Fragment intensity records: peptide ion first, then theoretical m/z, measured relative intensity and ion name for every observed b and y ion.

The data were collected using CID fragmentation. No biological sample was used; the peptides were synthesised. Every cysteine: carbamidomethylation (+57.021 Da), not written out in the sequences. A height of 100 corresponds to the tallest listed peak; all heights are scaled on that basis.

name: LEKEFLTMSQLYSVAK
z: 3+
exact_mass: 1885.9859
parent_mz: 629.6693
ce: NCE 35
mz: [218.150,243.134,284.160,317.218,340.703,371.229,380.716,404.250,431.239,448.248,496.760,500.271,513.768,540.276,564.292,567.314,604.305,620.834,647.340,660.847,680.398,694.368,742.379,758.889,760.424,785.895,808.456,822.937,835.429,861.472,870.948,887.458,895.488,992.512,1026.529,1079.544,1127.577]
intensity: [6.00,7.00,1.00,6.00,1.00,4.00,3.00,36.01,8.00,21.00,10.00,7.00,26.00,17.00,23.00,100.00,42.99,50.98,21.00,40.99,60.01,4.00,23.00,5.00,28.00,8.00,37.01,32.01,11.00,29.00,5.00,10.00,49.00,12.00,9.00,6.00,4.00]
ion: ["y2","b2","y5 2+","y3","y6 2+","b3","b6 2+","y4","b7 2+","y8 2+","b8 2+","b4","y9 2+","b9 2+","y10 2+","y5","b10 2+","y11 2+","b5","b11 2+","y6","y12 2+","b12 2+","y13 2+","b6","b13 2+","y7","y14 2+","b14 2+","b7","b15 2+","y15 2+","y8","b8","y9","b9","y10"]

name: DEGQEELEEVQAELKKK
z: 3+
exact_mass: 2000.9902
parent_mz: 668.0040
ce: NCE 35
mz: [245.077,430.157,472.300,536.822,601.343,645.429,657.885,716.466,722.406,786.928,844.525,850.957,864.402,879.468,928.450,943.594]
intensity: [5.00,2.00,2.00,2.00,6.00,2.00,10.00,1.00,8.00,37.99,1.00,9.00,1.00,100.00,4.00,3.00]
ion: ["b2","b4","y8 2+","y9 2+","y10 2+","y5","y11 2+","y6","y12 2+","y13 2+","y7","y14 2+","b15 2+","y15 2+","b16 2+","y8"]

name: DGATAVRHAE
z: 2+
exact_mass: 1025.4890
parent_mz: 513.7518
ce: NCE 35
mz: [148.060,173.056,219.098,244.093,306.167,341.685,345.140,356.156,392.209,404.707,416.178,427.728,440.225,456.238,611.326,671.347,682.363,783.411,808.406,854.448,879.443]
intensity: [4.00,7.00,11.00,22.00,2.00,7.00,9.00,18.01,60.01,45.00,7.00,46.00,87.01,100.00,42.99,18.01,50.98,33.01,22.00,7.00,2.00]
ion: ["y1","b2","y2","b3","y5 2+","y6 2+","b4","y3","y7 2+","b8 2+","b5","y8 2+","b9 2+","y9 2+","y5","b7","y6","y7","b8","y8","b9"]

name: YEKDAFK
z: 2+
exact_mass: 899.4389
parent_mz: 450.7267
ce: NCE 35
mz: [147.113,240.626,268.621,293.113,294.181,304.140,304.674,365.218,369.195,377.674,421.208,480.245,536.235,607.272,608.340,737.383,754.341]
intensity: [15.00,3.00,1.00,25.00,9.00,3.00,4.00,56.98,8.00,6.00,9.00,27.00,54.00,10.00,100.00,26.00,40.99]
ion: ["y1","y4 2+","b4 2+","b2","y2","b5 2+","y5 2+","y3","y6 2+","b6 2+","b3","y4","b4","b5","y5","y6","b6"]

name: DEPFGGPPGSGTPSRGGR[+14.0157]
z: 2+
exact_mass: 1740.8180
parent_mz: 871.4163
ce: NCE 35
mz: [570.299,598.810,627.321,643.363,700.294,700.855,749.381,801.433,813.903,854.368,1553.698]
intensity: [4.00,2.00,3.00,2.00,2.00,2.00,66.99,1.00,100.00,4.00,1.00]
ion: ["y12 2+","y13 2+","y14 2+","y6","b7","y15 2+","y16 2+","y8","y17 2+","b9","b17"]

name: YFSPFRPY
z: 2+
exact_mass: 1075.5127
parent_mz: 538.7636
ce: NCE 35
mz: [279.134,311.139,340.182,383.698,398.171,399.700,435.235,448.227,457.232,582.303,642.292,679.356,766.388,798.393,913.457]
intensity: [8.00,48.00,5.00,18.01,35.01,2.00,3.00,7.00,6.00,3.00,3.00,49.00,100.00,10.00,2.00]
ion: ["y2","b2","y5 2+","y6 2+","b3","b6 2+","y3","b7 2+","y7 2+","y4","b5","y5","y6","b6","y7"]

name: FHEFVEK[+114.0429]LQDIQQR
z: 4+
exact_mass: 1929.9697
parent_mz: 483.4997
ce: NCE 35
mz: [175.119,207.592,216.122,272.664,285.135,303.178,330.661,381.547,394.206,395.182,414.177,424.562,431.236,450.749,457.584,463.226,500.921,516.251,543.607,544.320,549.621,561.246,571.817,572.793,586.293,595.308,636.339,636.822,659.347,660.314,685.873,694.336,750.878,789.357]
intensity: [1.00,2.00,3.00,4.00,2.00,10.00,9.00,6.00,11.00,12.00,5.00,10.00,77.98,10.00,3.00,17.00,5.00,15.00,6.00,5.00,1.00,9.00,26.00,15.00,2.00,3.00,18.99,33.01,6.00,13.00,9.00,100.00,9.00,5.00]
ion: ["y1","b3 2+","y3 2+","y4 2+","b2","y2","b5 2+","y8 3+","y6 2+","b6 2+","b3","y9 3+","y3","y7 2+","y10 3+","b10 3+","b11 3+","b7 2+","b12 3+","y4","y12 3+","b4","y8 2+","b8 2+","b13 3+","y13 3+","y9 2+","b9 2+","y5","b5","y10 2+","b10 2+","b11 2+","b6"]

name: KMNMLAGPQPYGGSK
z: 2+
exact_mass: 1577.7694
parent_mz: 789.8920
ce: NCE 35
mz: [260.143,291.166,348.188,374.186,445.722,486.244,505.226,511.251,603.303,608.304,618.310,644.812,660.324,673.323,689.347,716.839,725.844,736.362,746.369,833.415,843.422,890.437,961.474,971.480,1068.533,1074.558,1205.598,1231.596,1288.618,1319.641,1345.639,1432.671,1450.682]
intensity: [1.00,2.00,9.00,2.00,2.00,1.00,6.00,2.00,1.00,50.00,24.00,2.00,1.00,2.00,40.99,2.00,10.00,2.00,22.00,35.01,2.00,100.00,85.01,34.01,2.00,35.01,13.00,13.00,5.00,20.00,5.00,5.00,15.00]
ion: ["b2","y3","y4","b3","y9 2+","b9 2+","b4","y5","y12 2+","y6","b5","b12 2+","y13 2+","b13 2+","b6","b14 2+","y14 2+","y7","b7","y8","b8","y9","y10","b9","b10","y11","y12","b11","b12","y13","b13","b14","y14"]

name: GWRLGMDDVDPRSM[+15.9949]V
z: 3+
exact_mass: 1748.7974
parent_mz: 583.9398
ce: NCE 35
mz: [200.608,244.108,254.631,257.150,285.661,303.157,351.181,352.154,360.671,400.209,408.695,410.205,466.208,467.719,508.255,513.293,515.742,525.232,570.315,573.256,605.308,619.263,621.782,675.805,699.833,701.355,720.334,743.349,753.856,816.382,819.403,931.409,934.430,1030.477,1049.457,1145.504]
intensity: [1.00,4.00,2.00,2.00,5.00,16.00,4.00,3.00,12.00,8.00,4.00,13.00,36.01,14.00,11.00,14.00,100.00,60.01,18.99,62.99,93.02,3.00,2.00,3.00,5.00,6.00,73.00,3.00,6.00,36.01,9.00,13.00,3.00,8.00,4.00,7.00]
ion: ["b3 2+","b2","y4 2+","b4 2+","b5 2+","y5 2+","b6 2+","y3","y6 2+","b3","b7 2+","y7 2+","b8 2+","y8 2+","y4","b4","b9 2+","y9 2+","b5","b10 2+","y5","y11 2+","b11 2+","y12 2+","b12 2+","b6","y6","b13 2+","y13 2+","b7","y7","b8","y8","b9","y9","b10"]

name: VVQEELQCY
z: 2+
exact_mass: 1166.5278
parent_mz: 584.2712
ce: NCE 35
mz: [182.081,199.144,327.203,342.112,456.245,470.170,698.372,712.297,826.430,841.340,969.398,986.461]
intensity: [24.00,4.00,12.00,100.00,17.00,77.00,91.02,17.00,77.00,18.01,17.00,52.00]
ion: ["y1","b2","b3","y2","b4","y3","b6","y5","b7","y6","y7","b8"]

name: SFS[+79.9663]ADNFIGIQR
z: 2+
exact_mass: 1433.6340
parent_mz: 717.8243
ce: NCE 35
mz: [235.108,303.178,402.106,416.262,424.243,473.143,481.756,517.275,586.367,588.170,600.774,674.308,702.213,733.436,847.478,849.281,962.366,1019.387,1033.542,1132.471,1200.541,1260.530]
intensity: [3.00,20.00,4.00,8.00,2.00,100.00,2.00,6.00,46.00,14.00,7.00,10.00,20.00,22.00,31.01,5.00,21.00,1.00,7.00,4.00,6.00,3.00]
ion: ["b2","y2","b3","y3","y7 2+","b4","y8 2+","y9 2+","y5","b5","y10 2+","y11 2+","b6","y6","y7","b7","b8","b9","y9","b10","y10","b11"]

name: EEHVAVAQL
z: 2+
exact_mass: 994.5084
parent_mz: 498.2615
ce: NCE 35
mz: [260.160,331.198,368.685,369.219,396.151,430.266,432.714,566.257,600.372,665.325,736.362,737.430,864.421]
intensity: [10.00,32.01,7.00,2.00,3.00,4.00,100.00,5.00,2.00,49.00,21.00,7.00,24.00]
ion: ["y2","y3","b7 2+","y7 2+","b3","y4","b8 2+","b5","y6","b6","b7","y7","b8"]

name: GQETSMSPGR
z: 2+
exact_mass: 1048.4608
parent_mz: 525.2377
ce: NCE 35
mz: [186.087,232.140,315.130,329.193,416.225,432.698,503.210,547.266,634.250,721.282,735.345,864.388]
intensity: [30.44,8.70,17.40,56.54,100.00,13.05,47.83,43.48,73.93,26.10,47.83,56.54]
ion: ["b2","y2","b3","y3","y4","y8 2+","b5","y5","b6","b7","y7","y8"]